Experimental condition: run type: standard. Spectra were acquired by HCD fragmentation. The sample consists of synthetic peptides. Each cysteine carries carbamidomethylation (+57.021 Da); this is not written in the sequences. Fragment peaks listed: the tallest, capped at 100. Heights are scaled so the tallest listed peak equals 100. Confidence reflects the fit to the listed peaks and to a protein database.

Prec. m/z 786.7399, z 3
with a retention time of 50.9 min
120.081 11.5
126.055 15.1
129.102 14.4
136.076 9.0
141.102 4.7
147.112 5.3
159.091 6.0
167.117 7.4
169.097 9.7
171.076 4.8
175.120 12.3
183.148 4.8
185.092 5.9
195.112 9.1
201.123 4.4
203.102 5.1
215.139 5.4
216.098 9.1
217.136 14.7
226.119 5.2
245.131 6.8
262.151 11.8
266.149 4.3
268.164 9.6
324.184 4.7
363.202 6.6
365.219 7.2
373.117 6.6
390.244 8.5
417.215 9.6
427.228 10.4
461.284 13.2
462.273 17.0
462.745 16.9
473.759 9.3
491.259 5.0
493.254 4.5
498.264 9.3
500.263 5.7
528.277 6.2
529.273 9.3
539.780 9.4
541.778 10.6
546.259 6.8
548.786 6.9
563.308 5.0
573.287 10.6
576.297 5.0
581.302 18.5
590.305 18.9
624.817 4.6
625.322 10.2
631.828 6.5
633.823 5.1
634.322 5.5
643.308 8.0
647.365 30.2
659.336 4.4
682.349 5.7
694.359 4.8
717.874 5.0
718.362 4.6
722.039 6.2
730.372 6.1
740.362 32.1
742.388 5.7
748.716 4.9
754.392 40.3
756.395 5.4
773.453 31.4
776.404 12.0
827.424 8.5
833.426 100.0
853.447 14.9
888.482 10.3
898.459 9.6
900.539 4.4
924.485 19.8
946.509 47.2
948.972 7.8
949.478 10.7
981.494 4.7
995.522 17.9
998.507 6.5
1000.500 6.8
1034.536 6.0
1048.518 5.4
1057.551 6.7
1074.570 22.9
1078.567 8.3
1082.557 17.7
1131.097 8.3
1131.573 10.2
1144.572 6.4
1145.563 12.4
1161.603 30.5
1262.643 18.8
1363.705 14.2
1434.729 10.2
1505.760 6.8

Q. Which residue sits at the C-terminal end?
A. R, arginine.

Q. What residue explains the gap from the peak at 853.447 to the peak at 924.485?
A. The observed gap, 71.038, agrees with the residue mass of alanine (A), 71.037.

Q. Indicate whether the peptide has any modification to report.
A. No, none to report.

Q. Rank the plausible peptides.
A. PPPAVYDLAATTSQLGEWAKSR
Certainty: 0.99

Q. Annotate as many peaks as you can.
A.
y(1) +R	175.120
y(2) +S	262.151
y(3) +K	390.244
y(4) +A	461.284
y(5) +W	647.365
y(5)(2+)	324.184
y(6) +E	776.404
y(7) +G	833.426
y(7)(2+)	417.215
y(8) +L	946.509
y(8)(2+)	473.759
y(9) +Q	1074.570
y(10) +S	1161.603
y(10)(2+)	581.302
y(11) +T	1262.643
y(11)(2+)	631.828
y(12) +T	1363.705
y(12)(2+)	682.349
y(13) +A	1434.729
y(13)(2+)	717.874
y(14) +A	1505.760
y(17)(2+) +YDL	948.972
y(18)(2+) +V	998.507
y(20)(2+) +PA	1082.557
y(20)(3+)	722.039
y(21)(2+) +P	1131.097
y(21)(3+)	754.392
b(2) +PP	195.112
b(4) +PA	363.202
b(5) +V	462.273
b(6) +Y	625.322
b(7) +D	740.362
b(8) +L	853.447
b(9) +A	924.485
b(10) +A	995.522
y(9)-NH3	1057.551
y(9)-NH3(2+)	529.273
y(10)-NH3	1144.572
b(11)-H2O	1078.567
a(2)	167.117
int(PA-CO)	141.102
int(PA)	169.097
int(TT-H2O)	185.092
int(TT)	203.102
int(SQ)	216.098
int(PPA)	266.149
int(PAV)	268.164
int(PPAV)	365.219
int(PAVYD)	546.259
int(PPAVYD)	643.308
int(PAVYDL)	659.336
immonium Y	136.076
immonium W	159.091
y(17)(2+) isotope	949.478